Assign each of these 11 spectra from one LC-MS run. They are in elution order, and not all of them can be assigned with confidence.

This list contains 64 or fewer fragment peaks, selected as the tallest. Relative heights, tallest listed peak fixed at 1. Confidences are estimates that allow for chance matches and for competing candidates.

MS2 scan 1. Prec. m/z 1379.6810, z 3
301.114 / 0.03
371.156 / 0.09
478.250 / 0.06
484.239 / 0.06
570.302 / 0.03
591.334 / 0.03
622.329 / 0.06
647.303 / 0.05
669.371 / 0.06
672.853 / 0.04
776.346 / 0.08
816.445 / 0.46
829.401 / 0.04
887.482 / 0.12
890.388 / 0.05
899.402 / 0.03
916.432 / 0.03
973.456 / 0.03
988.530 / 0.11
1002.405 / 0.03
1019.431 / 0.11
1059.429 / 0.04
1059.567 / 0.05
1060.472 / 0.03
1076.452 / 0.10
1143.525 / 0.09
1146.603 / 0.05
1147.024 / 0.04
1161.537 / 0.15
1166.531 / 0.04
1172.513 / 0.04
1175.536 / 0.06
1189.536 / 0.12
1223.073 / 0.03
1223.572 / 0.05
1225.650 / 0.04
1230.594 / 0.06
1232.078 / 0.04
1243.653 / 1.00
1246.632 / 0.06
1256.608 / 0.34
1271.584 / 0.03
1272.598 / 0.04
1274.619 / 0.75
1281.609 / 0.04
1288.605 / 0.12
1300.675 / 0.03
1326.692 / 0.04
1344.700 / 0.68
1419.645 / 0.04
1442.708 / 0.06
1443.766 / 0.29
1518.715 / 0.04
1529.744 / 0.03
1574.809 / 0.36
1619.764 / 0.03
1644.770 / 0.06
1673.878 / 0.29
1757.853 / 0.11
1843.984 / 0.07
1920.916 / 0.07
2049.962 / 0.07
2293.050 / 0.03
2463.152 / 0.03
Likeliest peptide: YVIGHVC[Carbamidomethyl]SGSTIPASDIYENEGIVMVTPSATAPQLTETK as its M+1 isotope
Confidence in the match: weak
Other candidates: YVIGHVC[Carbamidomethyl]SGSTLPASDIYENEGIVMVTPSATAPQLTETK as its M+1 isotope (weak)
Leucine and isoleucine cannot be told apart here.
Precursor neutral mass: 4136.021 Da (M+1 peak)
Explained peaks, taking the likeliest candidate:
301.11 internal-NEG
371.16 internal-PASD
478.25 y4
484.24 internal-PASDI
570.30 b5
591.33 y5
622.33 y12^2+
647.30 internal-PASDIY
669.37 b6
672.85 y13^2+
816.45 y7
829.40 b7
887.48 y8
916.43 b8
973.46 b9
988.53 y9
1059.57 y10
1143.53 b11-H2O
1146.60 y11
1147.02 b21^2+
1161.54 b11
1166.53 b22-H2O^2+
1175.54 b22^2+
1223.07 b23-H2O^2+
1223.57 b23-NH3^2+
1225.65 y12-H2O
1232.08 b23^2+
1243.65 y12
1246.63 y23^2+
1256.61 b12-H2O
1272.60 b24-H2O^2+
1274.62 b12
1281.61 b24^2+
1326.69 y13-H2O
1344.70 y13
1442.71 b14
1443.77 y14
1529.74 b15
1574.81 y15
1644.77 b16
1673.88 y16
1757.85 b17
1843.98 y18
1920.92 b18
2049.96 b19
2293.05 b21
2463.15 b23

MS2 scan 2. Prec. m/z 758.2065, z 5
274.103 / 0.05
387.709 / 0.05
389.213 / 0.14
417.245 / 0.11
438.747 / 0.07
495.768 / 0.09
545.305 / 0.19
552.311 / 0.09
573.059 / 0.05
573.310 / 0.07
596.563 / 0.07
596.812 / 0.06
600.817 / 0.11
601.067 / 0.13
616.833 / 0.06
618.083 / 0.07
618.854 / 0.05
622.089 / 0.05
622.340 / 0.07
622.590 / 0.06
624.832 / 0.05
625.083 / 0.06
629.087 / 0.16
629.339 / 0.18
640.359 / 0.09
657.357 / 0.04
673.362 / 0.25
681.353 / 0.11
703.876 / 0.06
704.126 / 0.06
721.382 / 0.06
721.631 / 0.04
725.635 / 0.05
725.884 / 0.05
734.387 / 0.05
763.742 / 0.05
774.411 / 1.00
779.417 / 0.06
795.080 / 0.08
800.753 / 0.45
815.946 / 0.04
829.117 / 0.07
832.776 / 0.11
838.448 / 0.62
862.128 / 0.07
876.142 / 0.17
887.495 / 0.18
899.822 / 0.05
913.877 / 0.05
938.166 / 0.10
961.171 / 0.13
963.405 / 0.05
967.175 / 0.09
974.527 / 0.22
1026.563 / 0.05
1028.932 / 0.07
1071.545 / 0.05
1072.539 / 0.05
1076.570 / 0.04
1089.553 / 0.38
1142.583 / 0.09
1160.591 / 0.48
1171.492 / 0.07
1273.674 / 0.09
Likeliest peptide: RMGVPVHVNIEEIRKPETDAQLIADSITQQLER as its M+1 isotope
Confidence in the match: very strong
Modified residues: none
Species: Cupriavidus necator
Precursor neutral mass: 3785.996 Da (M+1 peak)
Explained peaks:
274.10 internal-ADS
387.71 y6^2+
389.21 b7^2+
417.25 y3
438.75 b8^2+
495.77 b9^2+
545.31 y4
552.31 b10^2+
616.83 b11^2+
640.36 b6
673.36 y5
681.35 b12^2+
734.39 b19^3+
774.41 y6
800.75 b21^3+
815.95 b14^2+
838.45 b22^3+
876.14 b23^3+
887.50 y7
899.82 b24^3+
938.17 b25^3+
967.18 b26^3+
974.53 y8
1071.55 y9-H2O
1089.55 y9
1142.58 y10-H2O
1160.59 y10
1273.67 y11

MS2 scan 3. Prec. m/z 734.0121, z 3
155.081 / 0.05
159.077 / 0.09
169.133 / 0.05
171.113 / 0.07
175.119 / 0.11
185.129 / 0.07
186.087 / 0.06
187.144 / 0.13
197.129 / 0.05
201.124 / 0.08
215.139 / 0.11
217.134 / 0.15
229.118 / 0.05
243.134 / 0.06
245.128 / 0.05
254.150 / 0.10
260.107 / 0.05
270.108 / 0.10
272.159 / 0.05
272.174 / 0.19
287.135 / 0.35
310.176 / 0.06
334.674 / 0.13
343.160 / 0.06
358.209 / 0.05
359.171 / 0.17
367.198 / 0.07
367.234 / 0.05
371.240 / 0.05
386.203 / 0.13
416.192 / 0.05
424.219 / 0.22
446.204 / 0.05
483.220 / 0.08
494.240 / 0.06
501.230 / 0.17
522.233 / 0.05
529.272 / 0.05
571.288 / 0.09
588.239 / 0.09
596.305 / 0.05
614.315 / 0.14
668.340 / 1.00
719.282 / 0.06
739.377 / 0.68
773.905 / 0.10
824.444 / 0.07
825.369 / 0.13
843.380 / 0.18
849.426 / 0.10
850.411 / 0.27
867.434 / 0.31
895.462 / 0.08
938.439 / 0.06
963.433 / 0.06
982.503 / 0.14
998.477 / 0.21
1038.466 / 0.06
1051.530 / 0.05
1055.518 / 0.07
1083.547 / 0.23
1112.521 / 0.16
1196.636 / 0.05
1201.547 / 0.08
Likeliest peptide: TGQVDIN[Deamidated]GGPFNMQAPFGGYK as its M+1 isotope
Confidence in the match: strong
Modified residues: deamidation on N7
Species: Cupriavidus necator
Precursor neutral mass: 2199.014 Da (M+1 peak)
Explained peaks:
155.08 internal-GP
159.08 b2
186.09 internal-GQ
201.12 internal-DI-CO
217.13 internal-PF-CO
229.12 internal-DI
245.13 internal-PF
260.11 internal-MQ
270.11 b3-NH3
287.14 b3
310.18 y2
334.67 y6^2+
343.16 internal-QVD
358.21 a4
359.17 internal-PFN
367.20 y3
386.20 b4
416.19 internal-GPFN
424.22 y4
483.22 b5-H2O
501.23 b5
522.23 internal-PFGGY
571.29 y5
596.31 b6-H2O
614.32 b6
668.34 y6
739.38 y7
825.37 b9-H2O
843.38 b9
850.41 y8-NH3
867.43 y8
998.48 y9
1112.52 y10
1201.55 b12

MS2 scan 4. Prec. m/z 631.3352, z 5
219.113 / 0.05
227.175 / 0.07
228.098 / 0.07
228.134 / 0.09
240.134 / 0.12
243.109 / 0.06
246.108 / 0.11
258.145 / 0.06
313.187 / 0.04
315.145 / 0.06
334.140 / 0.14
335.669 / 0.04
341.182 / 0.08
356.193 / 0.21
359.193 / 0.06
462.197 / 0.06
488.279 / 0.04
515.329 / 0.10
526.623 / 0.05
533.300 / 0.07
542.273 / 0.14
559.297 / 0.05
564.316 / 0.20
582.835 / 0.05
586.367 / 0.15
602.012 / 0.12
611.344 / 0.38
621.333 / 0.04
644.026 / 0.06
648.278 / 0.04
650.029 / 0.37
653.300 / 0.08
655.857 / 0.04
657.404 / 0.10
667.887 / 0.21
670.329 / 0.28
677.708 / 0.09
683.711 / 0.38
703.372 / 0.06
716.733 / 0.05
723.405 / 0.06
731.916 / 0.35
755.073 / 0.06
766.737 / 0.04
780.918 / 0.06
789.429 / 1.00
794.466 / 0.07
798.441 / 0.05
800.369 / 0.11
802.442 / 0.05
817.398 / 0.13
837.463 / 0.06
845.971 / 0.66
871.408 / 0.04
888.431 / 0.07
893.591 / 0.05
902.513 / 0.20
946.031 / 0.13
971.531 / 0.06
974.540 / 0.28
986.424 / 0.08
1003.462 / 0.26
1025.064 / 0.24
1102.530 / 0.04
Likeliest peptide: LNQWQFADVTGSLIDQLGVRDHAAGVALR as its M+2 isotope
Confidence in the match: very strong
Modified residues: none
Species: Cupriavidus necator
Precursor neutral mass: 3151.640 Da (M+2 peak)
Explained peaks:
219.11 internal-FA
227.18 internal-LI
228.10 internal-TGS-H2O
228.13 b2
240.13 internal-VTG-H2O
243.11 internal-NQ
246.11 internal-TGS
258.15 internal-VTG
315.15 internal-QW
334.14 internal-FAD
356.19 b3
359.19 internal-TGSL
462.20 internal-QFAD
488.28 y14^3+
515.33 y5
526.62 y15^3+
533.30 y10^2+
542.27 b4
564.32 y16^3+
582.84 y11^2+
586.37 y6
602.01 y17^3+
611.34 y12^2+
650.03 y19^3+
653.30 b5-NH3
657.40 y7
667.89 y13^2+
670.33 b5
683.71 y20^3+
716.73 y21^3+
723.41 y14-NH3^2+
731.92 y14^2+
755.07 y22^3+
780.92 y15-NH3^2+
789.43 y15^2+
794.47 y8
800.37 b6-NH3
817.40 b6
837.46 y16-NH3^2+
845.97 y16^2+
871.41 b7-NH3
888.43 b7
902.51 y17^2+
946.03 y18^2+
974.54 y19^2+
1003.46 b8
1025.06 y20^2+
1102.53 b9

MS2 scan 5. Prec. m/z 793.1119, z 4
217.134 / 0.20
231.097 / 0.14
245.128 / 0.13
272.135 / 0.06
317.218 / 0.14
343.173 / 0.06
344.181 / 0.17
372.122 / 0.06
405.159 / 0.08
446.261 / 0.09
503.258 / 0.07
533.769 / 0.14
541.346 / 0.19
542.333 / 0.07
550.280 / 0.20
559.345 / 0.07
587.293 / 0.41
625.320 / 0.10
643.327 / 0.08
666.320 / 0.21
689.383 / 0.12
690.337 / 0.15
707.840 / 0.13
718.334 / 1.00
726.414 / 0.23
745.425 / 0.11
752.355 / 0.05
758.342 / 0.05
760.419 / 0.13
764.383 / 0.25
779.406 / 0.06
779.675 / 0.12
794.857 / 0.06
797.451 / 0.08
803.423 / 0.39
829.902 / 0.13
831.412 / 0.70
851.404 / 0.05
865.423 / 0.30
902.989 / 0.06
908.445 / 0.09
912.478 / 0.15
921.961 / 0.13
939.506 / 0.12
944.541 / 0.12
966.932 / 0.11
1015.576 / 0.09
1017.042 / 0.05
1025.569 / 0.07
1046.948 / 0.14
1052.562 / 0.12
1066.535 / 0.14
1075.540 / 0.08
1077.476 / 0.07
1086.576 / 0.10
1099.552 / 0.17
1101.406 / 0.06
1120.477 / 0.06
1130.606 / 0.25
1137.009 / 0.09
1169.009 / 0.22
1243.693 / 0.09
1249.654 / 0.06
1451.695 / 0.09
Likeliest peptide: RDPFAMLPFC[Carbamidomethyl]GYNM[Oxidation]SDYFGHWLELGK as its M+2 isotope
Confidence in the match: very strong
Modified residues: carbamidomethylation on C10 and oxidation on M14
Species: Cupriavidus necator
Precursor neutral mass: 3168.418 Da (M+2 peak)
Explained peaks:
272.14 b2
317.22 y3
405.16 internal-PFC[Carbamidomethyl]
446.26 y4
559.35 y5
587.29 b5
625.32 y10^2+
690.34 a6
718.33 b6
745.43 y6
779.68 y19^3+
803.42 a7
831.41 b7
939.51 y8
966.93 y16^2+
1046.95 y17^2+
1075.54 b9
1086.58 y9
1120.48 y18^2+
1137.01 y19-CH4SO^2+
1169.01 y19^2+
1451.70 y12

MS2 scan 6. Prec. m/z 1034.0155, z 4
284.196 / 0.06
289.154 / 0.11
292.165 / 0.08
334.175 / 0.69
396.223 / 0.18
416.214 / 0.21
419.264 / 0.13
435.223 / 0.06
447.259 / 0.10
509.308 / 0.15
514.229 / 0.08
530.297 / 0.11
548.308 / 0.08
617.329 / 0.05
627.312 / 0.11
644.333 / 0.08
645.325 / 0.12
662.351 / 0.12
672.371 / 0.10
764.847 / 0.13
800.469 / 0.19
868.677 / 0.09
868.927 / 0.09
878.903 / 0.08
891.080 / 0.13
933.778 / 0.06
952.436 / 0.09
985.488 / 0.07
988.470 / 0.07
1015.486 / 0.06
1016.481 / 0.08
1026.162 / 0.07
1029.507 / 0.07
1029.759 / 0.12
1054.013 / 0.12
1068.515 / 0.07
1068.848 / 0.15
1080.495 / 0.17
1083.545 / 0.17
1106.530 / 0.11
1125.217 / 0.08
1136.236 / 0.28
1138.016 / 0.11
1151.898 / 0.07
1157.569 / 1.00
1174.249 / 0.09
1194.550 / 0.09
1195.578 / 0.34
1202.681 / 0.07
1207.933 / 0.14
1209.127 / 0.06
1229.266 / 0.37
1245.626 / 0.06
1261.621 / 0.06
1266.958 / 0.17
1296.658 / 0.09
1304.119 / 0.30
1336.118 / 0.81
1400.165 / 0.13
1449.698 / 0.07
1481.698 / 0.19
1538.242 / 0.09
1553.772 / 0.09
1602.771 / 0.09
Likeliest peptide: YGLLTNPGLQIYKPWLDQQFIDELGGRAEM[Oxidation]SEFMR as its M+1 isotope
Confidence in the match: moderate
Other candidates: YGLLTNPGLQIYKPWLDQQFIDELGGRAEMSEFM[Oxidation]R as its M+1 isotope (very weak)
Localization is not certain.
Species: Cupriavidus necator
Precursor neutral mass: 4132.033 Da (M+1 peak)
Explained peaks, taking the likeliest candidate:
284.20 internal-GLL
292.17 internal-YK
334.18 b3
396.22 internal-PGLQ
419.26 a4
447.26 b4
509.31 internal-PGLQI
530.30 b5-H2O
548.31 b5
645.33 b6-NH3
662.35 b6
672.37 internal-PGLQIY
764.85 y13^2+
878.90 y15^2+
891.08 y22^3+
933.78 y23^3+
952.44 y16^2+
1029.51 prec-NH3^4+
1029.76 prec-NH3^4+ isotope
1068.52 y26^3+
1068.85 y26^3+ isotope
1080.50 y18^2+
1125.22 y28^3+
1138.02 y19^2+
1157.57 y29^3+
1194.55 y20^2+
1195.58 y30^3+
1229.27 y31^3+
1266.96 y32^3+
1304.12 y22-CH4SO^2+
1336.12 y22^2+
1400.17 y23^2+
1449.70 y24-CH4SO^2+
1481.70 y24^2+
1538.24 y25^2+

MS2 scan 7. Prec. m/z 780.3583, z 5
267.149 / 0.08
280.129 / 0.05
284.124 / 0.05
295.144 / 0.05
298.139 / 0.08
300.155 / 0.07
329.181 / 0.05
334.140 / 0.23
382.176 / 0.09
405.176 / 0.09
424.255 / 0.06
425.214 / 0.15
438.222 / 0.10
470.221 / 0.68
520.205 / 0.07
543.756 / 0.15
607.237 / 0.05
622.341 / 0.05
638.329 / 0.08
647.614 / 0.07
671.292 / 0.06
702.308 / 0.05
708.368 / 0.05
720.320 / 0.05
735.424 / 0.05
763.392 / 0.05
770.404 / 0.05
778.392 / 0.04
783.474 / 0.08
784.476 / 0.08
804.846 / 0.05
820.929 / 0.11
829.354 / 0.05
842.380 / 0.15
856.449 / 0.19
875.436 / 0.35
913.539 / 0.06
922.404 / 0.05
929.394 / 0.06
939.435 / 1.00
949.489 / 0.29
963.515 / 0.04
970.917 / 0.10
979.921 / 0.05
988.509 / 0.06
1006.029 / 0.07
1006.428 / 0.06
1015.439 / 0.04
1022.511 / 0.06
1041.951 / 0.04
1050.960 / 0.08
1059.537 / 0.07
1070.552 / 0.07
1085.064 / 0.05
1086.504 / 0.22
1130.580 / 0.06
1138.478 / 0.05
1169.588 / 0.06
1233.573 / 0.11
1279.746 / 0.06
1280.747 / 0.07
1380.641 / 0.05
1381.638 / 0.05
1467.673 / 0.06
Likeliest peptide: ADFADSIDANAVHGSDAAETAAVEVSFFFPGM[Oxidation]NVYSR as its M+3 isotope
Confidence in the match: very strong
Modified residues: oxidation on M32
Species: Cupriavidus necator
Precursor neutral mass: 3896.755 Da (M+3 peak)
Explained peaks:
267.15 internal-FF-CO
295.14 internal-FF
300.16 internal-IDA
334.14 b3
382.18 internal-SFF
405.18 b4
425.21 y3
438.22 y8-CH4SO^2+
470.22 y8^2+
520.21 b5
543.76 y9^2+
607.24 b6
638.33 y5
702.31 b7-H2O
720.32 b7
829.35 b17^2+
842.38 y7
875.44 y8-CH4SO
922.40 y8-NH3
929.39 b19^2+
939.44 y8
970.92 b20-H2O^2+
979.92 b20^2+
1006.43 b21-H2O^2+
1015.44 b21^2+
1022.51 y9-CH4SO
1041.95 b22-H2O^2+
1050.96 b22^2+
1086.50 y9
1233.57 y10
1380.64 y11
1381.64 y11 isotope
1467.67 y12

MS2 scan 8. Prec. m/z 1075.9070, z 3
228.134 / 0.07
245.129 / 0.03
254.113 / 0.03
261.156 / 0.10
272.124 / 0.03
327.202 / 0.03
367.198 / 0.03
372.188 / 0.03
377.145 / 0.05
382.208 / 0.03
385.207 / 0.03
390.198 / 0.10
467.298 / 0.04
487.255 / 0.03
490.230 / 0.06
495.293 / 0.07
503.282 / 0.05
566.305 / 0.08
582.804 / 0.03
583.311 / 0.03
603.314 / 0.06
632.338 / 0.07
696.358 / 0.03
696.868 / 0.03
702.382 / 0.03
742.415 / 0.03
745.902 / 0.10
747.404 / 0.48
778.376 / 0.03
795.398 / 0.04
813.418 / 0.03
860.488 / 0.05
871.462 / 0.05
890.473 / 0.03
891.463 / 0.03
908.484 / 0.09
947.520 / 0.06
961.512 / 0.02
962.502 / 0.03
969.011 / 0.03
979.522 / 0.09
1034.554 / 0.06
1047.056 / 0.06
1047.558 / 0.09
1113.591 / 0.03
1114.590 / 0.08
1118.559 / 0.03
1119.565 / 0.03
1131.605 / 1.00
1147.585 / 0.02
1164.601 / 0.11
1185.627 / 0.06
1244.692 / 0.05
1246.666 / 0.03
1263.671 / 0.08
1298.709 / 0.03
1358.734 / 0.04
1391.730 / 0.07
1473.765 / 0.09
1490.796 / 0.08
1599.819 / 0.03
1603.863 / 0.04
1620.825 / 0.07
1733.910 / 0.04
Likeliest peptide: GVGPALNDALAGQVQVLFDNLPSSLPFIEGGK as its M+2 isotope
Confidence in the match: very strong
Modified residues: none
Species: Cupriavidus necator
Precursor neutral mass: 3224.699 Da (M+2 peak)
Explained peaks:
228.13 internal-LN
245.13 internal-PF
254.11 internal-PSS-H2O
261.16 y3
272.12 internal-PSS
327.20 internal-VQV
372.19 y4-H2O
377.15 internal-FDN
382.21 b5
385.21 internal-LPSS
390.20 y4
467.30 a6
487.26 internal-PFIE
490.23 internal-LFDN
495.29 b6
503.28 y5
566.31 y11^2+
632.34 y6-H2O
747.40 y7
778.38 b9-NH3
795.40 b9
860.49 y8
890.47 b10-H2O
891.46 b10-NH3
908.48 b10
947.52 y9
961.51 b11-H2O
962.50 b11-NH3
979.52 b11
1034.55 y10
1113.59 y11-H2O
1114.59 y11-H2O isotope
1131.61 y11
1164.60 b13
1244.69 y12
1263.67 b14
1358.73 y13
1391.73 b15
1473.77 y14
1490.80 b16
1620.83 y15
1733.91 y16

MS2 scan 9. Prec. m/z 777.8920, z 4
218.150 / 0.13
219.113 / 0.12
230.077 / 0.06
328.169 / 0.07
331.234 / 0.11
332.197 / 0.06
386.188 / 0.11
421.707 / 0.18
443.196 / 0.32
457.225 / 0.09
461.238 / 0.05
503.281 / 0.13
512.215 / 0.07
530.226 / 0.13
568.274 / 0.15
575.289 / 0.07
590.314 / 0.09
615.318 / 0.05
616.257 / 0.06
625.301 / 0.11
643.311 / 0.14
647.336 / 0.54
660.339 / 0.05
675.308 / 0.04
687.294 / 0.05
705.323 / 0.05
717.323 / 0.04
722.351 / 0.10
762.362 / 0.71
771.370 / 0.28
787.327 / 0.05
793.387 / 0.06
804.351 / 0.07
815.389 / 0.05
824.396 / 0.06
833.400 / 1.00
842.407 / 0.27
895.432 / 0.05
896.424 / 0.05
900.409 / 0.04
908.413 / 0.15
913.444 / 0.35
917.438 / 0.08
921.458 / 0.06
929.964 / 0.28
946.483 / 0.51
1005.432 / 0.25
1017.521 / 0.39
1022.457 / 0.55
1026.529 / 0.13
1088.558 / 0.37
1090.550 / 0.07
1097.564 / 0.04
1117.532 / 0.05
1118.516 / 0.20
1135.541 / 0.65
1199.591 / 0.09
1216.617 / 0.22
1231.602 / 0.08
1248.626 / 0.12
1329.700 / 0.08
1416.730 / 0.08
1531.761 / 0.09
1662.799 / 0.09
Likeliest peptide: FAIENFADNLLPVMDSLQAALADGSGDIAK as its M+2 isotope
Confidence in the match: very strong
Modified residues: none
Species: Cupriavidus necator
Precursor neutral mass: 3107.539 Da (M+2 peak)
Explained peaks:
218.15 y2
219.11 b2
230.08 internal-DN
328.17 internal-PVM
331.23 y3
332.20 b3
443.20 internal-PVMD
461.24 b4
503.28 y5
530.23 internal-PVMDS
590.31 y6
643.31 internal-PVMDSL
647.34 y7
705.32 b6-NH3
722.35 b6
762.36 y8
793.39 b7
815.39 y9-H2O
833.40 y9
908.41 b8
921.46 y19-NH3^2+
929.96 y19^2+
946.48 y10
1005.43 b9-NH3
1017.52 y11
1022.46 b9
1088.56 y12
1117.53 b10-H2O
1118.52 b10-NH3
1135.54 b10
1199.59 y13-NH3
1216.62 y13
1231.60 b11-NH3
1248.63 b11
1329.70 y14
1416.73 y15
1531.76 y16
1662.80 y17

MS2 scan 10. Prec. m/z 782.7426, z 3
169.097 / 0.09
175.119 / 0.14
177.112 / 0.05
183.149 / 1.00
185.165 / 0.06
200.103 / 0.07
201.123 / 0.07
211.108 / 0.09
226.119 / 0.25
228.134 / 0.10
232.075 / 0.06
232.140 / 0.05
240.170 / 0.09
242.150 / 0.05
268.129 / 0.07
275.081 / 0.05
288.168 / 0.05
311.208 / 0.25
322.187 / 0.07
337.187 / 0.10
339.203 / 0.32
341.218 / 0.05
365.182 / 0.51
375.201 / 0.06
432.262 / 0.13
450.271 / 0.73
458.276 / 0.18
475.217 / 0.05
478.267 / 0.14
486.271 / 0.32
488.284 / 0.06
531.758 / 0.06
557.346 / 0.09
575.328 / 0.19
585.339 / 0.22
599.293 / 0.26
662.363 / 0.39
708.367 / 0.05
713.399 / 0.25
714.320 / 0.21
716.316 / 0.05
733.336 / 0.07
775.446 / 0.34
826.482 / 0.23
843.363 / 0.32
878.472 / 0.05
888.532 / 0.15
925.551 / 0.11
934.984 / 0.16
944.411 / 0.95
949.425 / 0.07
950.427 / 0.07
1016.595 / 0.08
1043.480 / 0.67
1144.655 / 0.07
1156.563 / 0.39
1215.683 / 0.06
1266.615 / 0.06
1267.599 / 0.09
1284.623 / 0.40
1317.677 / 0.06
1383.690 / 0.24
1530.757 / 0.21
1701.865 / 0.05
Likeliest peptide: LN[Ammonia-loss]GPIPAGLFVQLVTEDNYFR
Confidence in the match: weak
Precursor neutral mass: 2345.206 Da
Explained peaks:
169.10 internal-PA
175.12 y1
201.12 internal-VT
211.11 b2
226.12 internal-PAG
228.13 internal-VQ
242.15 internal-QL
268.13 b3
322.19 y2
337.19 a4
339.20 internal-IPAG
341.22 internal-VQL
365.18 b4
375.20 internal-FVQ
450.27 a5
478.27 b5
486.27 internal-PAGLF
488.28 internal-LFVQ
585.34 internal-PAGLFV
599.29 y4
714.32 y5
843.36 y6
934.98 y16^2+
944.41 y7
1043.48 y8
1156.56 y9
1266.62 y10-H2O
1267.60 y10-NH3
1284.62 y10
1383.69 y11
1530.76 y12

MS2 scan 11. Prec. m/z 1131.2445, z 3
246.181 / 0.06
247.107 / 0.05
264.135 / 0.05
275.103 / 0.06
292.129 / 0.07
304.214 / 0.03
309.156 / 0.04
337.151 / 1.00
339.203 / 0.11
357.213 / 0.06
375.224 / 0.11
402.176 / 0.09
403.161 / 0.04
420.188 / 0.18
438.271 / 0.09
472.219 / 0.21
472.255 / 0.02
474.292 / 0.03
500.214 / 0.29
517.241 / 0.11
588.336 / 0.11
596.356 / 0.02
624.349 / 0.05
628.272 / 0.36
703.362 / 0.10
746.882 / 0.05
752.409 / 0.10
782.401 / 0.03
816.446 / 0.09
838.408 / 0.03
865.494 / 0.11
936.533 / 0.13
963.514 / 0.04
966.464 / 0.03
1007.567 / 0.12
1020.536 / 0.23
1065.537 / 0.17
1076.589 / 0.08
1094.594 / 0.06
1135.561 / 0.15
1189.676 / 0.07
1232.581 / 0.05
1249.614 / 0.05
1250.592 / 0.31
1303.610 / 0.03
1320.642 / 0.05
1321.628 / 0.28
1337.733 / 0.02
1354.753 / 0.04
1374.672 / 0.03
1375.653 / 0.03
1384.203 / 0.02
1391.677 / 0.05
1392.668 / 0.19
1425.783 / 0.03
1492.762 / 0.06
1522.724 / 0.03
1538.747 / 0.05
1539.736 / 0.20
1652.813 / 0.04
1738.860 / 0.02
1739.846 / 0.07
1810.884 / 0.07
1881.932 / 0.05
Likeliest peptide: QPQYQPLQVWQLAASLFAANN[Deamidated]GFLDNVEVK as its M+2 isotope
Confidence in the match: strong
Modified residues: deamidation on N21
Species: Cupriavidus necator
Precursor neutral mass: 3390.712 Da (M+2 peak)
Explained peaks:
246.18 y2
264.14 internal-QY-CO
292.13 internal-QY
337.15 b3-NH3
339.20 internal-QPL
357.21 y3-H2O
375.22 y3
420.19 internal-QYQ
438.27 internal-PLQV
474.29 y4
500.21 b4-NH3
517.24 b4
588.34 y5
624.35 internal-PLQVW
628.27 b5-NH3
703.36 y6
752.41 internal-PLQVWQ
816.45 y7
838.41 b7-NH3
963.51 y8
966.46 b8-NH3
1020.54 y9
1065.54 b9-NH3
1135.56 y10
1232.58 y11-NH3
1249.61 y11
1303.61 y12-NH3
1320.64 y12
1391.68 y13
1492.76 b12-NH3
1538.75 y14

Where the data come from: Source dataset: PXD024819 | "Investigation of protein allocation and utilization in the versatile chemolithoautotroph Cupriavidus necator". The sample under study is from Cupriavidus necator H16. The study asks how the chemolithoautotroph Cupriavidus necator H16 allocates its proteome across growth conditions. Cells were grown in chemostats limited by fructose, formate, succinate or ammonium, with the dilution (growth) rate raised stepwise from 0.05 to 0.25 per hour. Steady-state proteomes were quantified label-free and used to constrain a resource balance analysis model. The sample: strain: H16 (DSM 428); genome: GCA_000009285.2; material: whole cells; setting: chemostat steady state; medium: minimal medium, ammonium limitation (fructose carbon source); dilution rate: 0.20 per hour. Digested with trypsin. For these measurements the instrument was Q Exactive HF and fragmentation was done by HCD.